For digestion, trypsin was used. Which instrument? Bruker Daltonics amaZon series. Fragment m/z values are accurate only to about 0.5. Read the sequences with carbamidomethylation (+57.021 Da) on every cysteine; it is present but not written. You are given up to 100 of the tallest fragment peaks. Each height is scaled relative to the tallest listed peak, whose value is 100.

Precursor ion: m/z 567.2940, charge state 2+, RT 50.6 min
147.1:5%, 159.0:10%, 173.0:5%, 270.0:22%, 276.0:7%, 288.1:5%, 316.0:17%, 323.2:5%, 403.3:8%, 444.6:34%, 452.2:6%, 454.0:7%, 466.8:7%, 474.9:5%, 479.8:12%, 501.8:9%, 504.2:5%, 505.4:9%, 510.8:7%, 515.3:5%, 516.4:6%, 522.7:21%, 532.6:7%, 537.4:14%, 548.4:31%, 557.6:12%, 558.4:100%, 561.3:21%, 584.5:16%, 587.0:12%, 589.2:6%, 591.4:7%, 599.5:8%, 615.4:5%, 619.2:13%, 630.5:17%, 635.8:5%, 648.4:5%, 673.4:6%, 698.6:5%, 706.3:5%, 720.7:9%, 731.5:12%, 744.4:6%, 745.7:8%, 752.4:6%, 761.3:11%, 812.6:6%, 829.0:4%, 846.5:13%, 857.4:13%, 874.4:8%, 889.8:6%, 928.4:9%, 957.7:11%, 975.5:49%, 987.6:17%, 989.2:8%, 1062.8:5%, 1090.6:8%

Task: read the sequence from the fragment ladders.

The precursor ion at m/z 567.2940 carries charge 2+, so its neutral mass is 1132.573 Da.

y-ion ladder, read starting at the C-terminus, from H2O plus a proton (19.018):
y1 147.1: +128.1 = K/Q
y? 515.3: +368.2 = a gap, left open
y? 630.5: +115.2 = D
y? 731.5: +101.0 = T
y? 846.5: +115.0 = D
y? 975.5: +129.0 = E
Intact peptide (MH+) less the final y ion: 158.1 = perhaps A + S, or G + T (order unknown)

b ladder, read from the N-terminal end, beginning with a proton (1.007):
b2 159.0: +158.0 = perhaps A + S, or G + T (order unknown)
b3 288.1: +129.1 = E
b4 403.3: +115.2 = D
b5 504.2: +100.9 = T
b6 619.2: +115.0 = D
b8 761.3: +142.1 = a gap consistent with A + A
b9 874.4: +113.1 = L/I
b10 987.6: +113.2 = L/I
Last b ion to MH+ minus water: 128.0 = K/Q

Result: <158.0>EDTD<142.1>LL(K/Q), incomplete where a mass is shown. Leu and Ile weigh the same, so both are written L.

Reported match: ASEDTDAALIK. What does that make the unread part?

158.0 = AS (calculated 158.069)
142.1 = AA (calculated 142.074)
Peptide mass: 1132.561 Da (calculated).

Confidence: very high, 99%
Peak annotations: 147.1 -> y1; 159.0 -> b2; 288.1 -> b3; 316.0 -> y6^2+; 403.3 -> b4; 504.2 -> b5; 515.3 -> y5; 558.4 -> precursor-H2O^2+; 619.2 -> b6; 630.5 -> y6; 731.5 -> y7; 761.3 -> b8; 846.5 -> y8; 874.4 -> b9; 975.5 -> y9; 987.6 -> b10